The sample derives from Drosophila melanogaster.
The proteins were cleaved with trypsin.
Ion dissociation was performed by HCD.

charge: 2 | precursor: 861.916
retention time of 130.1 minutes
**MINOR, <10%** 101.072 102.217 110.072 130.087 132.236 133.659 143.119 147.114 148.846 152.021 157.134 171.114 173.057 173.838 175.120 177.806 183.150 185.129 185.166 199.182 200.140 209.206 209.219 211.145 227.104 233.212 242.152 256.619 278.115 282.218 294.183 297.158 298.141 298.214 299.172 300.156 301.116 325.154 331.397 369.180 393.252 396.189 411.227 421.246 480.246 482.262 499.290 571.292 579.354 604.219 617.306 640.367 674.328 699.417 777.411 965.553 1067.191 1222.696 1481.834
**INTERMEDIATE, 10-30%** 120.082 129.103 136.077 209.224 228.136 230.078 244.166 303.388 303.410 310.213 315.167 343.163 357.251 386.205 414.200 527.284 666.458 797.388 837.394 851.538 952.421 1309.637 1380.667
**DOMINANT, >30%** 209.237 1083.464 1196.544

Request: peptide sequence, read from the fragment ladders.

For precursor m/z 861.916 and charge 2+: neutral mass 1721.817 Da.

Starting from water plus a proton (19.018), the y series reads from the C-terminus:
y1 147.114: +128.096 = K
y? 480.246: +333.132 = a gap consistent with F + W, or M(+15.99) + W
y? 617.306: +137.060 = H
y? 674.328: +57.022 = G
y? 837.394: +163.066 = Y
y? 952.421: +115.027 = D
y? 1083.464: +131.043 = M
y? 1196.544: +113.080 = L/I
y? 1309.637: +113.093 = L/I
y? 1380.667: +71.030 = A
From the end of the y ladder to the whole peptide (MH+): 342.16 = an unread stretch

The b-ion series, read from the N-terminus, with a start of 1.007 (one proton):
b2 173.057: +172.050 = a gap consistent with D + G
b3 230.078: +57.021 = G
b4 343.163: +113.085 = L/I
b5 414.200: +71.037 = A
b6 527.284: +113.084 = L/I
b7 640.367: +113.083 = L/I

These singly charged ions give only part of the sequence: [gap 172.050]GLALLMDYGH[gap 333.132]K. Each L may be isoleucine.

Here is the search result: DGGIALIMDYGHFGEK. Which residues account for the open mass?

DG accounts for the 172.050 gap (calc. 172.048).
FGE accounts for the 333.132 gap (calc. 333.132).
The whole peptide comes to 1721.808 Da, against 1721.817 measured.

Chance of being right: 99%
Assignments: y1 (147.114), y4 (480.246), y5 (617.306), y6 (674.328), y7 (837.394), y8 (952.421), y9 (1083.464), y10 (1196.544), y11 (1309.637), y12 (1380.667), b2 (173.057), b3 (230.078), b4 (343.163), b5 (414.200), b6 (527.284), b7 (640.367), y1-18 (129.103), y1-17 (130.087), y3-18 (315.167), b4-18 (325.154), b5-18 (396.189), a5 (386.205), a6 (499.290), int(GI-28) (143.119), int(IA-28) (157.134), int(GI) (171.114), int(IA) (185.129), int(GGI) (228.136), int(GIA) (242.152), int(IAL) (298.214), int(GGIA) (299.172), immonium H (110.072), immonium F (120.082), immonium Y (136.077)